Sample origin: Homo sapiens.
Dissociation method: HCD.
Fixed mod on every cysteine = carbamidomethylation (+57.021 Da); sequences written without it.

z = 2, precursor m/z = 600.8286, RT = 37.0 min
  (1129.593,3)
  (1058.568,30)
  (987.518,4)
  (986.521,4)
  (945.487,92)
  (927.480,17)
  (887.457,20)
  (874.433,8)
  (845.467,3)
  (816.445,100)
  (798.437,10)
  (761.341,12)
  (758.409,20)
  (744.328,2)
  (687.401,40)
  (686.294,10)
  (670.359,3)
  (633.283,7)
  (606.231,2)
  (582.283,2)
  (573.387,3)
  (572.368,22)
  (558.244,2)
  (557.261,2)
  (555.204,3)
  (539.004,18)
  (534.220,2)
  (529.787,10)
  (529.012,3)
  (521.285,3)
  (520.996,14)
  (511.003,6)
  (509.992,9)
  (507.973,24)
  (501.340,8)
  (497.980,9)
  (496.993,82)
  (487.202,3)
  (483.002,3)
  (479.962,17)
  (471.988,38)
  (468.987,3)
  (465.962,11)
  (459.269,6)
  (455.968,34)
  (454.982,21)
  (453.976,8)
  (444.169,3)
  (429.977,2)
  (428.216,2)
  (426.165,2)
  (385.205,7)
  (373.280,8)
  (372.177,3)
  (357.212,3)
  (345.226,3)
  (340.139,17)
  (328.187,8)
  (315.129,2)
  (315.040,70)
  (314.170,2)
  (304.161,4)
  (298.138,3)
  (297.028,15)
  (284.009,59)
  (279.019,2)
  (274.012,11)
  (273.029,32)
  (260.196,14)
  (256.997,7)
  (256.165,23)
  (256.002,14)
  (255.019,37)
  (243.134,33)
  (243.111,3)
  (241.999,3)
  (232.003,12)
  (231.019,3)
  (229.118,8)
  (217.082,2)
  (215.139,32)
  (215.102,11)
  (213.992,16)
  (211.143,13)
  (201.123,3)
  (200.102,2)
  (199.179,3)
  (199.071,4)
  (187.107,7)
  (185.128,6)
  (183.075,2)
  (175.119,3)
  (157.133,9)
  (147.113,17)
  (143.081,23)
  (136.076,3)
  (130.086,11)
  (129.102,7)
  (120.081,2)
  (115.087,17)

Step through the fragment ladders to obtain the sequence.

Precursor m/z = 600.8286, charge = 2+, neutral mass = 1199.643 Da.

Series: y; read from: C-terminus; start: water plus a proton (19.018):
y1 147.113: +128.095 = K
y2 260.196: +113.083 = L/I
y3 373.280: +113.084 = L/I
y4 501.340: +128.060 = Q
y5 572.368: +71.028 = A
y6 687.401: +115.033 = D
y7 816.445: +129.044 = E
y8 945.487: +129.042 = E
y9 1058.568: +113.081 = L/I
Delta (MH+ - last y): 142.08 = tentatively A + A

b ladder as read from the N-terminus, with a proton (1.007) as the base:
b2 143.081: +142.074 = tentatively A + A
b3 256.165: +113.084 = L/I
b4 385.205: +129.040 = E

Partial sequence: <142.074>LEEDAQLLK. Each L may be isoleucine.

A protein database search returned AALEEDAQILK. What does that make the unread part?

Gap 142.074 -> AA (142.074)
The peptide's calculated mass is 1199.640 Da.

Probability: 99%
Marked peaks:
y1 +K 147.113
y2 +L 260.196
y3 +I 373.280
y4 +Q 501.340
y5 +A 572.368
y6 +D 687.401
y7 +E 816.445
y8 +E 945.487
y9 +L 1058.568
y9^2 529.787
b2 +AA 143.081
b3 +L 256.165
b4 +E 385.205
y1-H2O 129.102
y1-NH3 130.086
y7-H2O 798.437
y8-H2O 927.480
a2 115.087
a4 357.212
ALE internal 314.170
DAQ internal 315.129
LEE internal 372.177
DAQI internal 428.216
EDAQ internal 444.169
LEED internal 487.202